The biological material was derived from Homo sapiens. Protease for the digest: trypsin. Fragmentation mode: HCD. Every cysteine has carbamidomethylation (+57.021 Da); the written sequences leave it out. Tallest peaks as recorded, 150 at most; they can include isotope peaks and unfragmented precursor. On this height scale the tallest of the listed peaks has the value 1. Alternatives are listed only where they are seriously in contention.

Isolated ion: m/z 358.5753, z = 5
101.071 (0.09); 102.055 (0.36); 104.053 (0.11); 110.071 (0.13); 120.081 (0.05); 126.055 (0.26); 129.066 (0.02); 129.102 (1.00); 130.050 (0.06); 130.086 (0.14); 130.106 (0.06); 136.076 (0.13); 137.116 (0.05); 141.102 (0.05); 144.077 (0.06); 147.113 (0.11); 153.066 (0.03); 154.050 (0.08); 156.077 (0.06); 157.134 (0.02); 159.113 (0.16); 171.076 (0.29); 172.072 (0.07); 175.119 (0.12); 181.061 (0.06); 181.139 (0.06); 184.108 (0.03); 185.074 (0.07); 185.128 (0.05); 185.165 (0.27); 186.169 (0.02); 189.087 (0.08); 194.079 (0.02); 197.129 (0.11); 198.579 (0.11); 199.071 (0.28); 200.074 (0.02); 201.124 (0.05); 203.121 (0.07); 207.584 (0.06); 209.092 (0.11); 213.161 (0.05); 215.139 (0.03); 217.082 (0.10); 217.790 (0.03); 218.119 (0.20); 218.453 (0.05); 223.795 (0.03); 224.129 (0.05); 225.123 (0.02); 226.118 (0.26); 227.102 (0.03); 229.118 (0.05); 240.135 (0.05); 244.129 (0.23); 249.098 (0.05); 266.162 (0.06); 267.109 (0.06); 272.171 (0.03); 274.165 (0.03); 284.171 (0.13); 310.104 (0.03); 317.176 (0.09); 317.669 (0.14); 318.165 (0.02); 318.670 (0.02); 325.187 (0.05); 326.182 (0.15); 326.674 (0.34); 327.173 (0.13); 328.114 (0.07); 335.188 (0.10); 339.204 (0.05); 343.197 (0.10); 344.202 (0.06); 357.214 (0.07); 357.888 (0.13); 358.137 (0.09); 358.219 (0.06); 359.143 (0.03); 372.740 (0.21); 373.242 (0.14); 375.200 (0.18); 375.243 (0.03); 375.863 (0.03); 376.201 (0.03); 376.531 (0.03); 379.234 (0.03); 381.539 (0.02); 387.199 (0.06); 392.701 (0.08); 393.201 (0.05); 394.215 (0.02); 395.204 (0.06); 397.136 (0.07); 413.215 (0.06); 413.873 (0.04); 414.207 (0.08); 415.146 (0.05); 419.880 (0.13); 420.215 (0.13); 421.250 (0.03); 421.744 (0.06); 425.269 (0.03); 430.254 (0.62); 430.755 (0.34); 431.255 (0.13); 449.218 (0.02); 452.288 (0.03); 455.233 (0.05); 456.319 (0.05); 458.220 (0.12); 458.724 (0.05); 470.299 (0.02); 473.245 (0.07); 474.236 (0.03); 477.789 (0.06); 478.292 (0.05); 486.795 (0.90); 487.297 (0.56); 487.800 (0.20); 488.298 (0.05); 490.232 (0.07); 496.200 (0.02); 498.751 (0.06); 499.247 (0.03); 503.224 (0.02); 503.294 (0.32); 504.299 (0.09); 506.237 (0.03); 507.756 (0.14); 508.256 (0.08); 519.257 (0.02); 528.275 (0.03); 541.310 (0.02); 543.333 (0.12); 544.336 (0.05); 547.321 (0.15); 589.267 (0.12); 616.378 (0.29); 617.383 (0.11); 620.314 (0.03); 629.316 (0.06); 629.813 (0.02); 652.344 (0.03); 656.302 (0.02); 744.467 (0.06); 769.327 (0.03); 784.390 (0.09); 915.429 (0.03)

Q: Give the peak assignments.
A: 147.113: y1; 284.171: y2; 413.215: y3; 541.310: y4; 335.188: y5(2+); 223.795: y5(3+); 784.390: y6; 392.701: y6(2+); 915.429: y7; 458.220: y7(2+); 507.756: y8(2+); 381.539: y9(3+); 629.316: y10(2+); 419.880: y10(3+); 217.082: b2; 129.102: y1-18; 130.086: y1-17; 266.162: y2-18; 395.204: y3-18; 652.344: y5-17; 326.182: y5-18(2+); 326.674: y5-17(2+); 449.218: y7-18(2+); 498.751: y8-18(2+); 499.247: y8-17(2+); 620.314: y10-18(2+); 199.071: b2-18; 328.114: b3-18; 415.146: b4-18; 102.055: a1; 189.087: a2; 343.197: int. VDK; 474.236: int. DKVM; 101.071: Imm-Q; 104.053: Imm-M; 110.071: Imm-H; 130.106: y1-18 M+1; 200.074: b2-18 M+1; 327.173: y5-17(2+) M+1; 393.201: y6(2+) M+1; 420.215: y10(3+) M+1; 458.724: y7(2+) M+1; 508.256: y8(2+) M+1; 629.813: y10(2+) M+1

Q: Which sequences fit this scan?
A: ESESVDKVMDQKEHK
Estimated confidence: high
Alternatives: none found

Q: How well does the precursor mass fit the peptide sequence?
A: The theoretical m/z is 358.5745, which gives an error of +2.3 ppm.

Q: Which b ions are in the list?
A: b2.

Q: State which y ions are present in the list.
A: y1, y2, y3, y4, y5, y6, y7, y8, y9 and y10.

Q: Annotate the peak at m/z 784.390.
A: m/z: 784.390 | Ion: y6 | Description: the last 6 residues (DQKEHK), charge 1+